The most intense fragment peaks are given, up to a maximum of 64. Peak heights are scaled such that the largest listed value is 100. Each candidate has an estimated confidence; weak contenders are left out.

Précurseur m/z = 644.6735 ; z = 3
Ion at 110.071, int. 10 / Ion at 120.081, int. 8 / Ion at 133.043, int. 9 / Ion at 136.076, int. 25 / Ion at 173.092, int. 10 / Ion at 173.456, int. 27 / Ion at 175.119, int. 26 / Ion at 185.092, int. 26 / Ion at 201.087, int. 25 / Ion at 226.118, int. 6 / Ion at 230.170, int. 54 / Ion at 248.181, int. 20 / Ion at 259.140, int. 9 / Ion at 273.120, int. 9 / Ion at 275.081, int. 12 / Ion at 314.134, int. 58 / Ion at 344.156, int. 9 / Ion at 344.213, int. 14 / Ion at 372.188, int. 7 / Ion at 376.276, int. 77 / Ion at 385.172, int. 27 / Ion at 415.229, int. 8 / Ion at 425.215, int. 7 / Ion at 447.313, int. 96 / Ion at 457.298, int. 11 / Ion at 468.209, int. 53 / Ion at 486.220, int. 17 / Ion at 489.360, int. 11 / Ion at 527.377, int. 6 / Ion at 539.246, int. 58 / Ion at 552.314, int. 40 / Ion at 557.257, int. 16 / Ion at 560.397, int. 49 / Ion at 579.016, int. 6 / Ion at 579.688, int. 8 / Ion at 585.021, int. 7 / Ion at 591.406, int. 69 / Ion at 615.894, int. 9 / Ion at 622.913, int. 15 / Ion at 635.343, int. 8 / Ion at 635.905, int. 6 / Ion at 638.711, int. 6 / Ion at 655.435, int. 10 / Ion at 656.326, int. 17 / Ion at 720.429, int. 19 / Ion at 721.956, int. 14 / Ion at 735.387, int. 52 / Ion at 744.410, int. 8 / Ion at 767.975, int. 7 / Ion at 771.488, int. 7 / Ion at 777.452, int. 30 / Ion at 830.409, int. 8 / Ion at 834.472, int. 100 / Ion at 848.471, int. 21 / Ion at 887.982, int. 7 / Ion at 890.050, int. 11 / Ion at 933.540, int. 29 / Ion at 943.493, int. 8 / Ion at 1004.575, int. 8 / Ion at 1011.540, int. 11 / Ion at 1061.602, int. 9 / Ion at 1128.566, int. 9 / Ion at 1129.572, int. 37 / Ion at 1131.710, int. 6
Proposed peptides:
1. [Acetyl]-AAEATAVAGSGAVGGC[Carbamidomethyl]LAK[TMT6plex] (very high, 99%)
Mods: acetylation on the N-terminus, carbamidomethylation on C16 and a TMT 6/10/11-plex tag on K19
Formula: C78[13C]4H139N22[15N]O28S
Monoisotopic mass: 1930.9985 Da
Error: +0.1 ppm
Share of listed intensity explained: 57%
Cleavages seen: 15 of 18
Species: Homo sapiens
Measured neutral mass: 1930.999 Da
Order not fixed by the main ion series: A1-A2, A8-S10
Assigned peaks: 133.04 imm. C(cam) | 173.09 int. AT | 185.09 b2 | 201.09 int. AE | 230.17 intact tag | 273.12 int. AGSG | 275.08 int. GGC[Carbamidomethyl] | 314.13 b3 | 376.28 y1 | 385.17 b4 | 447.31 y2 | 468.21 b5-H2O | 486.22 b5 | 539.25 b6-H2O | 557.26 b6 | 560.40 y3 | 656.33 b7 | 720.43 y4 | 777.45 y5 | 834.47 y6 | 933.54 y7 | 1004.58 y8 | 1061.60 y9
Looks chimeric with: [TMT6plex]-NLYDLYTR, 2+, precursor 643.85. Ions: 175.12 y1 | 457.30 b2 | 552.31 y4 | 735.39 b4 | 830.41 y6 | 848.47 b5 | 943.49 y7 | 1011.54 b6

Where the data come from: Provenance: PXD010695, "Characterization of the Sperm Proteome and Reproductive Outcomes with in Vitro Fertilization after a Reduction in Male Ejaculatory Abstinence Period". Species of origin: Homo sapiens. Sample details: material: sperm from semen; clinical group: normal. Protease for the digest: trypsin. MS2 spectra: HCD, acquired on Orbitrap Fusion.